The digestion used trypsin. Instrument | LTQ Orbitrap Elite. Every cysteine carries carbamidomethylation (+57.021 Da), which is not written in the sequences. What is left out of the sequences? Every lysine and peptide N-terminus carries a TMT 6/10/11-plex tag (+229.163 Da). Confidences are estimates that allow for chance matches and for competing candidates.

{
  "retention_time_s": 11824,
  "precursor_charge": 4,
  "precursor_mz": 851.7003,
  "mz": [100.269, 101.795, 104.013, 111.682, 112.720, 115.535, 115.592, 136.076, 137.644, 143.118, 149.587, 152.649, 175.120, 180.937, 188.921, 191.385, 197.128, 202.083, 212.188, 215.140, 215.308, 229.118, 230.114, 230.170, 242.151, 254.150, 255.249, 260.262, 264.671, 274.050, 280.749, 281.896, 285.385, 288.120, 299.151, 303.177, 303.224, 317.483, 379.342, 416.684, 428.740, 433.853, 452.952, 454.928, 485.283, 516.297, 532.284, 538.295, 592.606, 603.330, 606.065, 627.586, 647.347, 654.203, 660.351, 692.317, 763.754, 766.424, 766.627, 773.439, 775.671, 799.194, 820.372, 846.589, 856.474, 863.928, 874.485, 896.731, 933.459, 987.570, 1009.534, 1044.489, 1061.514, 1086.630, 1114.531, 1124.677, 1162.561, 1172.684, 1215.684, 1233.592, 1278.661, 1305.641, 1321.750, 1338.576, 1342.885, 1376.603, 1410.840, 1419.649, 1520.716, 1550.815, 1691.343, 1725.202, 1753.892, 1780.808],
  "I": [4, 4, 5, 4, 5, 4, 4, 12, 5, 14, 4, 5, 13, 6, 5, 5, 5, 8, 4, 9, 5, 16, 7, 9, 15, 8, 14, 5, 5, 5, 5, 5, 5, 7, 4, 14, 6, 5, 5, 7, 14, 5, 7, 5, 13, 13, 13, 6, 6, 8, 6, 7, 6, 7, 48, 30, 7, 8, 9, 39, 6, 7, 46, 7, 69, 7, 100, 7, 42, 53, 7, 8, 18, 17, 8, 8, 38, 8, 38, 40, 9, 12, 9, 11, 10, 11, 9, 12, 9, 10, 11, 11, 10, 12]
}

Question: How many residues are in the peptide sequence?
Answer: 31 amino acid residues.

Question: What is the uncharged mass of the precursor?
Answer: From (m/z − 1.00728) × 4 we get 3402.772 Da.

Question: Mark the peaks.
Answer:
y(1): 175.120
y(3): 303.177
y(5): 532.284
y(6): 692.317
y(7): 820.372
y(8): 933.459
y(9): 1061.514
y(10): 1162.561
y(11): 1233.592
y(13): 1419.649
y(14): 1520.716
b(3): 516.297
b(4): 603.330
b(5): 660.351
b(6): 773.439
b(7): 874.485
b(8): 987.570
b(9): 1086.630
b(10): 1215.684
y(9)-NH3: 1044.489
b(7)-H2O: 856.474
a(1): 303.224
LT-H2O internal: 197.128
NS internal: 202.083
LT internal: 215.140
VE internal: 229.118
TQ internal: 230.114
QL internal: 242.151
TDA internal: 288.120
cleaved tag: 230.170

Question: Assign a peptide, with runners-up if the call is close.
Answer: TNASGLTLVEIIAGINSTDAATQLQCTQGAR
Match confidence: very high, 99%

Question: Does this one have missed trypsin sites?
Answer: It has none.